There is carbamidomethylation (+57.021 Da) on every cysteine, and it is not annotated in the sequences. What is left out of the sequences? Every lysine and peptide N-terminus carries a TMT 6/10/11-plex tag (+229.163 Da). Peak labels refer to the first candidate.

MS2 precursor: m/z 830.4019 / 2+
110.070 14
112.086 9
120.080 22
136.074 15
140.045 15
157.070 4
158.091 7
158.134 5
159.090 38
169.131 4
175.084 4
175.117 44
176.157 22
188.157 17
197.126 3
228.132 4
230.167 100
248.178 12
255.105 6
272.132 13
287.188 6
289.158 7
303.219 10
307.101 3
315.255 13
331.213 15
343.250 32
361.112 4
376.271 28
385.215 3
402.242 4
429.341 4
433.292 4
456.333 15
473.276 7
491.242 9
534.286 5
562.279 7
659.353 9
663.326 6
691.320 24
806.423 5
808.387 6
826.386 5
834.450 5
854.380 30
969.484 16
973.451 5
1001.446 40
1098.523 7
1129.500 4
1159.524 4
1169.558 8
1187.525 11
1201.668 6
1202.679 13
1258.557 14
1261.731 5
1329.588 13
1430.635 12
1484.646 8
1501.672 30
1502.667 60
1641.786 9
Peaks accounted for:
m/z 112.086: immonium R-NH3
m/z 120.080: immonium F
m/z 136.074: immonium Y
m/z 158.091: y1-NH3
m/z 159.090: immonium W
m/z 175.117: y1
m/z 228.132: int(LN)
m/z 230.167: cleaved tag
m/z 272.132: y2-NH3
m/z 289.158: y2
m/z 303.219: a1
m/z 331.213: b1
m/z 361.112: int(CAE)
m/z 385.215: y3-NH3
m/z 402.242: y3
m/z 473.276: y4
m/z 491.242: b2
m/z 534.286: a3
m/z 562.279: b3
m/z 659.353: y5
m/z 663.326: a4
m/z 691.320: b4
m/z 806.423: y6
m/z 826.386: a5
m/z 854.380: b5
m/z 969.484: y7
m/z 973.451: a6
m/z 1001.446: b6
m/z 1098.523: y8
m/z 1159.524: a7
m/z 1169.558: y9
m/z 1187.525: b7
m/z 1258.557: b8
m/z 1329.588: y10
Candidate sequences: {"TCAEYFWALNR": "90%"}
Mods: only the fixed ones
Molecular formula: C73[13C]4H111N18[15N]O20S
Monoisotopic mass: 1658.8078 Da
Precursor error: -11.2 ppm
Matched intensity: 59%
Bond coverage: 10 of 10
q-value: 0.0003
Protein: Ubiquitinyl hydrolase 1 (NEMVEDRAFT_v1g163339, A7RVY4)
Location: 2155-2165
Precursor neutral mass: 1658.789 Da
Residues the ladder does not order: none

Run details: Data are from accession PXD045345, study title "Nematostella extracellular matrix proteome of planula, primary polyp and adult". The biological source of the sample is Nematostella vectensis. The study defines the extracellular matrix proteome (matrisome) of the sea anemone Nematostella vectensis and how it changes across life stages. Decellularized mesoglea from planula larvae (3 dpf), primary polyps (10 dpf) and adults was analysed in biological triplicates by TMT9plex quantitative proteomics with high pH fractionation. Mesoglea decellularized with N-lauryl-sarcosinate and water washes; proteins solubilized in 1 M DTT at 90 °C, TCA precipitated, SP3 trypsin digestion, TMT10plex labelling pooled as TMT9plex, offline high pH RP fractionation, LC-MS/MS on Q Exactive. Experimental condition: material: decellularized mesoglea (extracellular matrix). Peptides were generated by digestion with trypsin. The peptides were measured on Q Exactive.